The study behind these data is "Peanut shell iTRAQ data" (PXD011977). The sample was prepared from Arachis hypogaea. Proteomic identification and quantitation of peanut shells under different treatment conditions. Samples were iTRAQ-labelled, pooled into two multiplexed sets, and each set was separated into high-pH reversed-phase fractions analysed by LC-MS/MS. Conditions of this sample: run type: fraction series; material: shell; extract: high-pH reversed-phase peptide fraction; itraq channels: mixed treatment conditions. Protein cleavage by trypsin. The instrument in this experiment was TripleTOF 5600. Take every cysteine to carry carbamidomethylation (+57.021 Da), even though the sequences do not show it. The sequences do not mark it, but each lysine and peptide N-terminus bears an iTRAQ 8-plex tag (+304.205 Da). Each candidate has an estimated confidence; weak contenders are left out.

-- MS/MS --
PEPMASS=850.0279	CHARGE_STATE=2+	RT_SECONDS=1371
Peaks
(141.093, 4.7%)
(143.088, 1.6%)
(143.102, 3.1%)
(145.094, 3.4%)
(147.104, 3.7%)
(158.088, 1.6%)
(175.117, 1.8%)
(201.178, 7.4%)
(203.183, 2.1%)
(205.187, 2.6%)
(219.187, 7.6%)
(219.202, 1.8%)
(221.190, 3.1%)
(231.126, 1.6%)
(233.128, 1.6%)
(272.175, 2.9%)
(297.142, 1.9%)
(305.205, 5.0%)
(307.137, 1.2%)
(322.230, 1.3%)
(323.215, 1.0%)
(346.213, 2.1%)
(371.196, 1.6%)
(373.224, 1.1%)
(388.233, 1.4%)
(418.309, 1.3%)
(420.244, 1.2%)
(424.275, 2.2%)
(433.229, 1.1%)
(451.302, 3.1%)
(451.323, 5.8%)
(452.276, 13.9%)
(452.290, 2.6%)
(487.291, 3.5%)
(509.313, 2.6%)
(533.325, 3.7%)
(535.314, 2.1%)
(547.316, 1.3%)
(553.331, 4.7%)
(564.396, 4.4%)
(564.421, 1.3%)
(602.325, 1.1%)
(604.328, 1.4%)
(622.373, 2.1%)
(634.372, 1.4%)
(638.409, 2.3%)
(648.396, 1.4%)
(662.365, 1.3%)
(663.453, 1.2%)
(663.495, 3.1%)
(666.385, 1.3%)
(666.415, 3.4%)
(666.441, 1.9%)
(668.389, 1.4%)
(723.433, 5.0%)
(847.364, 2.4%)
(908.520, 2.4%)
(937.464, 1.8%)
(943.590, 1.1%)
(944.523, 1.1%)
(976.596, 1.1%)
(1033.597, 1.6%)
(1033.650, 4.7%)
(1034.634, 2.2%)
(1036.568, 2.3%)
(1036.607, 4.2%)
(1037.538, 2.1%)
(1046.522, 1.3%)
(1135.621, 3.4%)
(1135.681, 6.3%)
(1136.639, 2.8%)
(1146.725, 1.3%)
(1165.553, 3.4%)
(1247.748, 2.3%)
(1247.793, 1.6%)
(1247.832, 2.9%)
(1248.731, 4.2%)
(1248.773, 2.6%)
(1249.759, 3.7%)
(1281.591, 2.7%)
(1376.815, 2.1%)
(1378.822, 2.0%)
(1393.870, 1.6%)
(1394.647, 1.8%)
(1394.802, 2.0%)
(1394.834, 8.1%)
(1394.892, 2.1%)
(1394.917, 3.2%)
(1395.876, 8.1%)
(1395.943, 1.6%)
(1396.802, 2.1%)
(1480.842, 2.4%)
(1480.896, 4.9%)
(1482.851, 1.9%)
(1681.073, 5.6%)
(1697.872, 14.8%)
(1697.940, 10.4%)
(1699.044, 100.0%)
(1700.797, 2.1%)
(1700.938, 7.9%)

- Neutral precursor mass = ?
  Neutral mass = 2 × (m/z − 1.00728) = 1698.041 Da.

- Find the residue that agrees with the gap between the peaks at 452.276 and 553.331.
  The spacing comes out at 101.055. That corresponds to threonine (T), residue mass 101.048.

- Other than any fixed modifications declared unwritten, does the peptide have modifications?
  Negative.

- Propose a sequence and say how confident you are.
  * FTLGQGQVIK (99%)

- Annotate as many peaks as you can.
    1699.04 p
  452.28 b(1)
  451.32 y(1)
  723.43 b(4)
  553.33 b(2)
  1033.65 y(7)
  564.40 y(2)
  1248.73 b(9)
  666.42 b(3)
  1135.62 b(8)
  908.52 b(6)
  638.41 a(3)
  1036.57 b(7)
  1247.75 y(9)
  535.31 b(2)-H2O
  648.40 b(3)-H2O
  1146.73 y(8)
  976.60 y(6)

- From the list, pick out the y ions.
  y1, y2, y6, y7, y8 and y9.

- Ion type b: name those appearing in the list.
  b1, b2, b3, b4, b6, b7, b8 and b9.